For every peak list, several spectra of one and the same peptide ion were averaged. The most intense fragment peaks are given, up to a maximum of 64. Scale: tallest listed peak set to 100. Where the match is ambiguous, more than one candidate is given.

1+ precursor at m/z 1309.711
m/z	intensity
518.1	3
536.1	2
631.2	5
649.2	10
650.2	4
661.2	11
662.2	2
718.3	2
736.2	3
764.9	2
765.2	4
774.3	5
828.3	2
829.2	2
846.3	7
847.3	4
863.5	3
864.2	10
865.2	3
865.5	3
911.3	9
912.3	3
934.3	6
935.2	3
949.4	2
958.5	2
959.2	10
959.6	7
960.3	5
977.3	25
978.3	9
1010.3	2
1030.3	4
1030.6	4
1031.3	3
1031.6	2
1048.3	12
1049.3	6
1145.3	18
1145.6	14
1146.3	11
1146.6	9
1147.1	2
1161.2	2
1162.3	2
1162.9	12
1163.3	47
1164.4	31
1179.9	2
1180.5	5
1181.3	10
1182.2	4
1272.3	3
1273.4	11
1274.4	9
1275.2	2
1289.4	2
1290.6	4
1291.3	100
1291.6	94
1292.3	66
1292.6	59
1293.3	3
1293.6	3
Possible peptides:
1. EGLVHISQIADK (0.99)
Chemical formula: C57H96N16O19
Theoretical neutral mass: 1308.7038 Da
Explained intensity: 43%
Backbone bonds with an ion: 7 of 11
Labelled peaks:
prec-H2O 1291.6
b11 1163.3
b11 13C 1164.4
b9 977.3
b11-H2O 1145.3
b10 1048.3
y6 661.2
b8 864.2
b9-H2O 959.2
b6 649.2
b9 13C 978.3
y8 911.3
b10 13C 1049.3
y11 1180.5
b6 13C 650.2
y8 13C 912.3
b8 13C 865.2
y6 13C 662.2

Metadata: The material is from Escherichia coli. Fragmentation method: CID. Fragment tolerance: 0.5 m/z.